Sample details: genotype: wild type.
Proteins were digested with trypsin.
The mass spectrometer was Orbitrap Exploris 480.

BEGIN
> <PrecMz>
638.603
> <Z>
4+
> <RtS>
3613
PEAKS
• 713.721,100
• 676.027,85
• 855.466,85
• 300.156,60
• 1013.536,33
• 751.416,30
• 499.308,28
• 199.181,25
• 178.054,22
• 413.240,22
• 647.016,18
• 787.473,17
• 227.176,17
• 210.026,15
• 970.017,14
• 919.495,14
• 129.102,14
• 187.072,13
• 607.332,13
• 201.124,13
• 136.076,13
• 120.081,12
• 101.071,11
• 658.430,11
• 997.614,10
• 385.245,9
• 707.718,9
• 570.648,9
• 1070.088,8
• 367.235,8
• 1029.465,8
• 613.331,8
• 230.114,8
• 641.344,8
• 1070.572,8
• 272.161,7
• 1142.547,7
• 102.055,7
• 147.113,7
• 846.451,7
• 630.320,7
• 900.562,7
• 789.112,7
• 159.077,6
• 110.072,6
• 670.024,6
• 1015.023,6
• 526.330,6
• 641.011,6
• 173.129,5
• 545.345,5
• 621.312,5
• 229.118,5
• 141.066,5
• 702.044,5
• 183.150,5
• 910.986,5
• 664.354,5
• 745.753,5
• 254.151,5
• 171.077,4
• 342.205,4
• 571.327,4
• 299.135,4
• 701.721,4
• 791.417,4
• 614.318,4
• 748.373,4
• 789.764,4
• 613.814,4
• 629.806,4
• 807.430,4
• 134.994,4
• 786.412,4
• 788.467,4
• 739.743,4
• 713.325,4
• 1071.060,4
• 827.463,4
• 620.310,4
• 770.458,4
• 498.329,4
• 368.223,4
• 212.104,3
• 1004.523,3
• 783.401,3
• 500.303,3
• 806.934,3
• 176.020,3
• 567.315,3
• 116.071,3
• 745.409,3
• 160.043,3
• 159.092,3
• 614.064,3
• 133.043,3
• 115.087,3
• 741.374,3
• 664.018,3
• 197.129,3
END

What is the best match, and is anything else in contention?
1. ADLLLSTQPGREEGSPLELERLK 0.99

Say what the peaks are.
y1: 147.113
y4: 545.345
y5: 658.430
y6: 787.473
y7: 900.562
y8: 997.614
y8++: 499.308
y10++: 571.327
y14++: 806.934
y15++: 855.466
y15+++: 570.648
y16++: 919.495
y16+++: 613.331
y17++: 970.017
y17+++: 647.016
y18++: 1013.536
y18+++: 676.027
y19++: 1070.088
y19+++: 713.721
y20+++: 751.416
y21+++: 789.112
y22+++: 827.463
b2: 187.072
b3: 300.156
b4: 413.240
b5: 526.330
b12++: 641.344
y1-H2O: 129.102
y15-H2O++: 846.451
y16-NH3++: 910.986
y18-H2O++: 1004.523
a2: 159.077
a3: 272.161
a4: 385.245
a5: 498.329
internal-LS-CO: 173.129
internal-LL-CO: 199.181
internal-LS: 201.124
internal-TQ-H2O: 212.104
internal-LL: 227.176
internal-DL: 229.118
internal-TQ: 230.114
internal-DLL: 342.205
Q immonium: 101.071
E immonium: 102.055
y14++ iso1: 807.430

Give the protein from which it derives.
Amino acid transporter heavy chain SLC3A2 (SLC3A2, P08195), residues 593 to 615.

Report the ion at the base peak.
The ion at m/z 713.721 is y19+++, corresponding to the last 19 residues (LSTQPGREEGSPLELERLK), charge 3+.

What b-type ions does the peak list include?
b2, b3, b4, b5 and b12.

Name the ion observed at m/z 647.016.
mz=647.016; ion=y17+++; description=the last 17 residues (TQPGREEGSPLELERLK), charge 3+